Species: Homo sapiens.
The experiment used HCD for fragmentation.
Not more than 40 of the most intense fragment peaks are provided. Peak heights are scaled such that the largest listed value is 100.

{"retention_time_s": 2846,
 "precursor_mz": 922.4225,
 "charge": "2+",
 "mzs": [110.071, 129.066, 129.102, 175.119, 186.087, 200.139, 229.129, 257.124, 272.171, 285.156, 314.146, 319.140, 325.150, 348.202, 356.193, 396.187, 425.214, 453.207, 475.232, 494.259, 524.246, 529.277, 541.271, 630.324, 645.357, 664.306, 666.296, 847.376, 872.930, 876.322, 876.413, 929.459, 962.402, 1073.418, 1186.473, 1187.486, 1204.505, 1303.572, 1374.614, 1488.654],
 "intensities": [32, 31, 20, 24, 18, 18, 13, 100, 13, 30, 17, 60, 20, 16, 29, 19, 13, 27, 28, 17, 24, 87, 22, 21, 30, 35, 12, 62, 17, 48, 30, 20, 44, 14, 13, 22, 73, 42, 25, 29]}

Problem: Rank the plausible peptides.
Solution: GAQVNAVNQN(+0.98)GC(+57.02)TPLHY - 0.99

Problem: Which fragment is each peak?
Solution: {"b3": 257.12, "y4": 529.28, "y10": 1204.51, "y7": 847.38, "y2": 319.14, "y8": 962.40, "y11": 1303.57, "immonium H": 110.07, "b2": 129.07, "internal VNA": 285.16, "b4": 356.19, "y13": 1488.65, "b5-NH3": 453.21, "y12": 1374.61, "b6-NH3": 524.25, "y10-NH3": 1187.49, "b6": 541.27, "y5": 630.32, "internal NA": 186.09, "internal PLH": 348.20, "a3": 229.13}

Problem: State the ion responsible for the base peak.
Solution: At m/z 257.124: b3, corresponding to the first 3 residues (GAQ), charge 1+.

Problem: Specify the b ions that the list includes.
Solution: b2, b3, b4 and b6.

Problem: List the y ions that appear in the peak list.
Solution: y2, y4, y5, y7, y8, y10, y11, y12 and y13.

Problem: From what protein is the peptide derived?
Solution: 26S proteasome non-ATPase regulatory subunit 10 (PSMD10, O75832), residues 96 to 112.